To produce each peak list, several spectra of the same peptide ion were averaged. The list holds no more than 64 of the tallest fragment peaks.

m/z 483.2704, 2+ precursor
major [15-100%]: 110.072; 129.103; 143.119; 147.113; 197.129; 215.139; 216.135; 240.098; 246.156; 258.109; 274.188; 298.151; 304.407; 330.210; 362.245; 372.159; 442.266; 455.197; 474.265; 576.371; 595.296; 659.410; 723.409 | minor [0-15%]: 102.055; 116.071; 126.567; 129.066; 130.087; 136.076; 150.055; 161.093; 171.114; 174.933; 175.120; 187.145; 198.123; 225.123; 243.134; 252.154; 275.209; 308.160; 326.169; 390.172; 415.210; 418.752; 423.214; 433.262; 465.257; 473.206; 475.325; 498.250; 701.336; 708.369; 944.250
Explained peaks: 147.113 is y1 +K, 275.209 is y2 +K, 362.245 is y3 +S, 475.325 is y4 +I, 576.371 is y5 +T, 723.409 is y6 +M(+15.99), 418.752 is y7²⁺ +L, 243.134 is b2 +EL, 390.172 is b3 +M(+15.99), 129.103 is y1-H2O, 130.087 is y1-NH3, 659.410 is y6-CH4SO, 225.123 is b2-H2O, 326.169 is b3-CH4SO, 372.159 is b3-H2O, 473.206 is b4-H2O, 102.055 is a1, 215.139 is a2, 474.265 is parent-H2O²⁺
Candidates, best first:
- ELM(+15.99)TISKK 99%
Modified residues: oxidation on M3
Elemental formula: C41H76N10O14S
Theoretical neutral mass: 964.5263 Da
Matched intensity: 45%
Protein: Dihydrolipoyllysine-residue acetyltransferase component of pyruvate dehydrogenase complex (aceF, P06959)
Location: 525-532
Protein's organism: Escherichia coli
Residues whose order the peaks leave open: none

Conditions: Organism(s): Escherichia coli. The experiment used HCD for fragmentation.